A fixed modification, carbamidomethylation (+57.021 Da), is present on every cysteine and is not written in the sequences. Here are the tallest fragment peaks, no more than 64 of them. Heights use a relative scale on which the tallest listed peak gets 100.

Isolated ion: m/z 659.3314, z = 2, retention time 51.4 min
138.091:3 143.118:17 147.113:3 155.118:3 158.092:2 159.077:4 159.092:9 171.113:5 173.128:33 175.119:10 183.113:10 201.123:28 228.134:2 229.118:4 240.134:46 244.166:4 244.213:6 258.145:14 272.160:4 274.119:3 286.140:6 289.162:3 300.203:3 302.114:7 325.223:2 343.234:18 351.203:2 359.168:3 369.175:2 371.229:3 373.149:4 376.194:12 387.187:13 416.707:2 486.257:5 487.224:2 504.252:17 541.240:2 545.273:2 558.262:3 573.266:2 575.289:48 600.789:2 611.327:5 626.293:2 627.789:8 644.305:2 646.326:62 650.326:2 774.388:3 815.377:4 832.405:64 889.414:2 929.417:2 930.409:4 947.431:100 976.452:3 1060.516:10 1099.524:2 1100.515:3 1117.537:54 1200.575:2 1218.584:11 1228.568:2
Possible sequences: {"VTGIDWAAQSNR": "high"}
Mods: none | Calculated monoisotopic mass: 1316.6473 Da | Precursor error: +0.7 ppm | Matched intensity: 92% | Bond coverage: 11 of 11 | Observed mass: 1316.648 Da | Order not shown by the fragments: none
Matched peaks: GI-CO internal 143.118, y1-NH3 158.092, TG internal 159.077, W immonium 159.092, GI internal 171.113, a2 173.128, y1 175.119, b2-H2O 183.113, b2 201.123, ID internal 229.118, b3-H2O 240.134, b3 258.145, TGI internal 272.160, DW-CO internal 274.119, GID internal 286.140, y2 289.162, DW internal 302.114, a4 343.234, y3-NH3 359.168, b4 371.229, DWA internal 373.149, y3 376.194, TGID internal 387.187, y7(2+) 416.707, b5 486.257, y4-NH3 487.224, y4 504.252, y5-NH3 558.262, y5 575.289, y11-H2O(2+) 600.789, y6 646.326, parent-H2O(2+) 650.326, y7-NH3 815.377, y7 832.405, y8-H2O 929.417, y8-NH3 930.409, y8 947.431, y9 1060.516, y10-H2O 1099.524, y10-NH3 1100.515, y10 1117.537, y11-H2O 1200.575, y11 1218.584

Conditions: In terms of species, the sample is from Entamoeba histolytica HM-1:IMSS. Sample details: strain: HM-1:IMSS; material: trophozoites; genotype: HA-EhRacM overexpression; treatment: DSP crosslinking; medium: BIS medium; extract: anti-HA co-immunoprecipitation eluate. Proteins were proteolysed with trypsin. Which instrument? Orbitrap Fusion Lumos.